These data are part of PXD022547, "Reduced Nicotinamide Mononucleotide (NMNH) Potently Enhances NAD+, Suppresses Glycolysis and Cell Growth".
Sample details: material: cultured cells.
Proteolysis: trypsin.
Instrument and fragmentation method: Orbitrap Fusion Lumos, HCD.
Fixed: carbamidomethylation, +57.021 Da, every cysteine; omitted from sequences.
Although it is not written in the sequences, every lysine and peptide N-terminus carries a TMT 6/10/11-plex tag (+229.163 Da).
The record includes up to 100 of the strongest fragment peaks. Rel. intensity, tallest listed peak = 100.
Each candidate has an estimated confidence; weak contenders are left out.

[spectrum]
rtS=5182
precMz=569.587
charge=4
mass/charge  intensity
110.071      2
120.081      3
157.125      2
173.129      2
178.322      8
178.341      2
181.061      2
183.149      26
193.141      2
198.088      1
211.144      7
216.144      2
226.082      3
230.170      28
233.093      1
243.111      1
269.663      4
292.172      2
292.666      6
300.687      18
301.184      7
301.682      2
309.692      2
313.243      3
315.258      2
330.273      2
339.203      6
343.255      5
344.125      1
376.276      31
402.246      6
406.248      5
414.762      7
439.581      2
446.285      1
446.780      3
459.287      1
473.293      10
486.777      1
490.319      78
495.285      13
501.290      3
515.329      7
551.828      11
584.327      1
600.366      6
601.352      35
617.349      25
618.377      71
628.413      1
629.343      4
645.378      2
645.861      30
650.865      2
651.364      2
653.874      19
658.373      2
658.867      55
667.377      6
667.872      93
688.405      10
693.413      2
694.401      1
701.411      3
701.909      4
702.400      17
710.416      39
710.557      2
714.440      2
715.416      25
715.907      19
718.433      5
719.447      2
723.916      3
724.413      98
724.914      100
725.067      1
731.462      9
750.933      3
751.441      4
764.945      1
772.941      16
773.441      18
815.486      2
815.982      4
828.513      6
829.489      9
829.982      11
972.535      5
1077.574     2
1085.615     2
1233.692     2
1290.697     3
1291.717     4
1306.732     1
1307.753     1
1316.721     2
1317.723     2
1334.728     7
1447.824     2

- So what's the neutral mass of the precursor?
  In daltons, 2274.319, from (m/z − 1.00728) × 4.

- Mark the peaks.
  120.08 (imm. F); 183.15 (internal-LP-CO); 211.14 (internal-LP); 230.17 (cleaved tag); 233.09 (internal-MT); 243.11 (internal-QN); 301.18 (y3-NH3++); 309.69 (y3++); 315.26 (a1); 339.20 (internal-PIQ); 343.26 (b1); 376.28 (y1); 406.25 (y5-NH3++); 414.76 (y5++); 473.29 (y2-NH3); 486.78 (b6-NH3++); 490.32 (b2); 495.29 (b6++); 551.83 (b7++); 600.37 (y3-H2O); 601.35 (y3-NH3); 617.35 (b8++); 618.38 (y3); 658.87 (b9-H2O++); 667.87 (b9++); 701.41 (y10++); 701.91 (y10++ iso1); 714.44 (y4-NH3); 715.42 (b10-H2O++); 715.91 (b10-NH3++); 718.43 (b4); 724.41 (b10++); 724.91 (b10++ iso1); 731.46 (y4); 772.94 (b11++); 773.44 (b11++ iso1); 828.51 (y5); 829.49 (b12++); 972.54 (b6-NH3); 1085.62 (b7-NH3); 1233.69 (b8); 1306.73 (a9); 1316.72 (b9-H2O); 1317.72 (b9-NH3); 1334.73 (b9); 1447.82 (b10)

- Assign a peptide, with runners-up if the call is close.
  LFLDRDLMTLPIQNK [confident]

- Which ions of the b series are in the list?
  b1, b2, b4, b6, b7, b8, b9, b10, b11 and b12.

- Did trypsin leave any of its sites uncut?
  Cleavage was missed after R5, for a total of 1.

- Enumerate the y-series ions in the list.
  y1, y3, y4, y5 and y10.